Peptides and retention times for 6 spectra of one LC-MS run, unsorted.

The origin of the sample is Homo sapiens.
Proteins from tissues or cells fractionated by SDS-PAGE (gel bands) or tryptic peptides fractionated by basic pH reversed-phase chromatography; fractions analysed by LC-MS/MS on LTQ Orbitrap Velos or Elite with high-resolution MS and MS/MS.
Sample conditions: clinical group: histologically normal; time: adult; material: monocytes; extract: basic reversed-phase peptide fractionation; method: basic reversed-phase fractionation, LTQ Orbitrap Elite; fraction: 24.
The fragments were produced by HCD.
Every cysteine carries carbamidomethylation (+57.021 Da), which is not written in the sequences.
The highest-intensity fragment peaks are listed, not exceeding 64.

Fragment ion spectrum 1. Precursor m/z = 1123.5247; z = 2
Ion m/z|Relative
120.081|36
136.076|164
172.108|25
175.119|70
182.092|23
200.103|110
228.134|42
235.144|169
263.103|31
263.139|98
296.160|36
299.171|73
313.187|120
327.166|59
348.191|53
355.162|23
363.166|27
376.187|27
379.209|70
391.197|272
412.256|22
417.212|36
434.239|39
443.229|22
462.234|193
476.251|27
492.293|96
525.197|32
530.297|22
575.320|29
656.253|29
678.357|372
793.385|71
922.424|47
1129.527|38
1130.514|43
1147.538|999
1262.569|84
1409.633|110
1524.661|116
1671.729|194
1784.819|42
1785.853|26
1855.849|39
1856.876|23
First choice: YVQALFDFDPQEDGELGFR
Certainty: 0.99
Fragment ions: 120.081 imm. F | 136.076 imm. Y | 172.108 internal-QA-CO | 175.119 y1 | 200.103 internal-QA | 228.134 internal-VQ | 235.144 a2 | 263.103 internal-FD | 263.139 b2 | 299.171 internal-VQA | 313.187 internal-QAL | 355.162 internal-PQE | 376.187 internal-LFD | 379.209 y3 | 391.197 b3 | 412.256 internal-VQAL | 434.239 a4 | 462.234 b4 | 492.293 y4 | 525.197 internal-FDFD | 575.320 b5 | 656.253 internal-PQEDGE | 678.357 y6 | 793.385 y7 | 922.424 y8 | 1129.527 y10-H2O | 1130.514 y10-NH3 | 1147.538 y10 | 1262.569 y11 | 1409.633 y12 | 1524.661 y13 | 1671.729 y14 | 1784.819 y15 | 1855.849 y16
Retention time: 70.3 min

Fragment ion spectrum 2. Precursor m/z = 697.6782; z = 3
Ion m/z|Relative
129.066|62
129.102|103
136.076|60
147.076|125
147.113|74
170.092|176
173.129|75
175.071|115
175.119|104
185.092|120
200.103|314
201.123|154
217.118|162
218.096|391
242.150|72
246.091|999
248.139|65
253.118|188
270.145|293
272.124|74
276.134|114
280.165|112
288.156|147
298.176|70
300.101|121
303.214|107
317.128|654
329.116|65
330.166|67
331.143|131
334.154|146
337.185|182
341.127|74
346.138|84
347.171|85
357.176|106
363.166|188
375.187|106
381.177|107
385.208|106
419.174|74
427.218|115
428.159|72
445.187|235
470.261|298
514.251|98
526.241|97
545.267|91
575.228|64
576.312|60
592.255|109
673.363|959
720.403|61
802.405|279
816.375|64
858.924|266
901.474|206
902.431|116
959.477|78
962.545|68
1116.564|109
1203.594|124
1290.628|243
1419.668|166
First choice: SSLSPSLESSSQVEPGTDRK
Certainty: 0.99
Fragment ions: 129.102 y1-H2O | 147.076 a2 | 147.113 y1 | 175.071 b2 | 270.145 b3-H2O | 272.124 internal-SPS | 280.165 internal-LSP-H2O | 288.156 b3 | 298.176 internal-LSP | 303.214 y2 | 330.166 internal-SLE | 337.185 y6++ | 357.176 b4-H2O | 375.187 b4 | 385.208 internal-SLSP | 427.218 internal-PSLE | 514.251 internal-PSLES | 576.312 y5 | 673.363 y6 | 802.405 y7 | 858.924 y16++ | 901.474 y8 | 902.431 y17++ | 1116.564 y10 | 1203.594 y11 | 1290.628 y12 | 1419.668 y13
Retention time: 23.8 min

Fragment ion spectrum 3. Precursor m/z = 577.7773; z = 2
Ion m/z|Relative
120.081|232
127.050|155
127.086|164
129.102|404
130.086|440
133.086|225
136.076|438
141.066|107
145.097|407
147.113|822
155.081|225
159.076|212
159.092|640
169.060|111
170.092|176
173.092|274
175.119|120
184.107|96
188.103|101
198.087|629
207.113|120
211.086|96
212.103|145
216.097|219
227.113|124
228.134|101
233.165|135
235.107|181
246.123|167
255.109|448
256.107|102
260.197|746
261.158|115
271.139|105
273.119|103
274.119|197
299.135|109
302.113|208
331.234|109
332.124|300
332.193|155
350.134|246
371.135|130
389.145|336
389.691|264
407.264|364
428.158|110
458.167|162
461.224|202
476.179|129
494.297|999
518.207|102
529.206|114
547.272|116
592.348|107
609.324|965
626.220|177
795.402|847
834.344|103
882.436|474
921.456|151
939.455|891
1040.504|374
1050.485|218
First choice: (carb)-ATGSWDSFLK
Certainty: 0.99
Fragment ions: 120.081 imm. F | 129.102 y1-H2O | 130.086 y1-NH3 | 141.066 internal-TG-H2O | 147.113 y1 | 159.076 internal-TG | 159.092 imm. W | 188.103 a2 | 198.087 b2-H2O | 207.113 internal-SF-CO | 216.097 b2 | 233.165 internal-FL-CO | 235.107 internal-SF | 246.123 internal-SW-CO | 255.109 b3-H2O | 256.107 internal-SW-H2O | 260.197 y2 | 261.158 internal-FL | 273.119 b3 | 274.119 internal-SW | 302.113 internal-WD | 332.124 internal-DSF-H2O | 350.134 internal-DSF | 371.135 internal-SWD-H2O | 389.145 internal-SWD | 389.691 y6-NH3++ | 407.264 y3 | 461.224 y8-H2O++ | 476.179 internal-SWDS | 494.297 y4 | 609.324 y5 | 795.402 y6 | 882.436 y7 | 939.455 y8 | 1040.504 y9
Retention time: 64.0 min

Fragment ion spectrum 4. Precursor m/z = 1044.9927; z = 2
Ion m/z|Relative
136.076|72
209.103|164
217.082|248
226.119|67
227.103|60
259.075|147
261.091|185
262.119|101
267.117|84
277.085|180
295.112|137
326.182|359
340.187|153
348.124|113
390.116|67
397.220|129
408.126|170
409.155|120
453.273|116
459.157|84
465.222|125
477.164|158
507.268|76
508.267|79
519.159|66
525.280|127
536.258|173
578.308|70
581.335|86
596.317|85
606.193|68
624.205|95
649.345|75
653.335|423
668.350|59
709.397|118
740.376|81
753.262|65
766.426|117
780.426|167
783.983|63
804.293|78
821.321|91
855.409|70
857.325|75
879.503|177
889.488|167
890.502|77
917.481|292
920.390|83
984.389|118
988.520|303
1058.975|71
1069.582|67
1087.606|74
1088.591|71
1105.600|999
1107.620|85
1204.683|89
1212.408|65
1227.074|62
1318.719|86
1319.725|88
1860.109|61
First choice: SEMEM(ox)FNVPELIGAQAHAV
Certainty: 0.99
Fragment ions: 209.103 internal-AH | 217.082 b2 | 227.103 internal-PE | 259.075 internal-EM(ox)-H2O | 261.091 internal-EM | 262.119 internal-FN | 267.117 internal-M(ox)F-CO | 277.085 internal-EM(ox) | 295.112 internal-M(ox)F | 326.182 y3 | 340.187 internal-PEL | 348.124 b3 | 390.116 internal-MEM(ox)-H2O | 397.220 y4 | 408.126 internal-MEM(ox) | 409.155 internal-M(ox)FN | 453.273 internal-PELI | 459.157 b4-H2O | 477.164 b4 | 525.280 y5 | 581.335 internal-PELIGA | 596.317 y6 | 606.193 b5-H2O | 624.205 b5 | 653.335 y7 | 753.262 b6-H2O | 766.426 y8 | 821.321 b7-CH4SO | 879.503 y9 | 920.390 b8-CH4SO | 984.389 b8 | 1087.606 y11-H2O | 1088.591 y11-NH3 | 1105.600 y11 | 1204.683 y12 | 1318.719 y13 | 1319.725 y13 M+1
Retention time: 65.0 min

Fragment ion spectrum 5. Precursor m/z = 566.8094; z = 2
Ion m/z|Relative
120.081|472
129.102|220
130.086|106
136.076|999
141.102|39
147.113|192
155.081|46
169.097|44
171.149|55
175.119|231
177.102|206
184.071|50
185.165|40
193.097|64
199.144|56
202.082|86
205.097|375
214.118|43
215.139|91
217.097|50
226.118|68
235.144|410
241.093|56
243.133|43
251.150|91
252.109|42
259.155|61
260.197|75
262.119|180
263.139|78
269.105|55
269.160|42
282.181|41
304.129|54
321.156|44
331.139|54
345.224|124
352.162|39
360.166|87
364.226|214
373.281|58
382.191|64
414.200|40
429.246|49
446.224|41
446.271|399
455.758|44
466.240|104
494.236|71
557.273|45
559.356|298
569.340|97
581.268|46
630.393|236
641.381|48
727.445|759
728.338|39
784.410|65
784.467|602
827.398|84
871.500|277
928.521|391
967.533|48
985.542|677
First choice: FGGSGPALTGLR
Certainty: 0.99
Fragment ions: 120.081 imm. F | 141.102 internal-PA-CO | 155.081 internal-GP | 169.097 internal-PA | 175.119 y1 | 177.102 a2 | 184.071 internal-GGS-H2O | 202.082 internal-GGS | 205.097 b2 | 215.139 internal-LT | 226.118 internal-GPA | 262.119 b3 | 282.181 internal-PAL | 331.139 b4-H2O | 345.224 y3 | 364.226 y7++ | 429.246 y4-NH3 | 446.271 y4 | 455.758 y10-H2O++ | 559.356 y5 | 630.393 y6 | 727.445 y7 | 784.467 y8 | 827.398 b10-H2O | 871.500 y9 | 928.521 y10 | 967.533 y11-H2O | 985.542 y11
Retention time: 35.5 min

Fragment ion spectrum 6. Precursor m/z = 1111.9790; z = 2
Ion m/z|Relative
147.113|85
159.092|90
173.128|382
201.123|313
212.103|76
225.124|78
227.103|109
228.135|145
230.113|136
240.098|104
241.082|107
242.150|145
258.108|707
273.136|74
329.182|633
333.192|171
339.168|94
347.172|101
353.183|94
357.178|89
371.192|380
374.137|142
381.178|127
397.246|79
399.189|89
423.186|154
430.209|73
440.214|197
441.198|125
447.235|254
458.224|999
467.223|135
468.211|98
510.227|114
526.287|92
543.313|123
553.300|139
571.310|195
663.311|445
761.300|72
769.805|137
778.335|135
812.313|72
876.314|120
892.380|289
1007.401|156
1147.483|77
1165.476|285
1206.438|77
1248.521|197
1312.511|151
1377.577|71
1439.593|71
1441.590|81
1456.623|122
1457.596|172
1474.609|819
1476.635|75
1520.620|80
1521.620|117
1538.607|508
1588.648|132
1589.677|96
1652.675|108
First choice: SLQELNPEM(ox)GTDNDSENWK
Certainty: 0.99
Fragment ions: 147.113 y1 | 159.092 imm. W | 173.128 a2 | 201.123 b2 | 212.103 internal-NP | 227.103 internal-PE | 228.135 internal-LN | 230.113 internal-QE-CO | 240.098 internal-QE-H2O | 242.150 internal-LQ | 258.108 internal-QE | 329.182 b3 | 333.192 y2 | 339.168 internal-ELN-H2O | 353.183 internal-LQE-H2O | 357.178 internal-ELN | 371.192 internal-LQE | 374.137 internal-PEM(ox) | 430.209 y3-NH3 | 440.214 b4-H2O | 441.198 b4-NH3 | 447.235 y3 | 458.224 b4 | 543.313 a5 | 553.300 b5-H2O | 571.310 b5 | 663.311 y5 | 769.805 y13++ | 778.335 y6 | 892.380 y7 | 1007.401 y8 | 1165.476 y10 | 1248.521 y11-CH4SO | 1312.511 y11 | 1474.609 y13-CH4SO | 1538.607 y13 | 1588.648 y14-CH4SO
Retention time: 38.0 min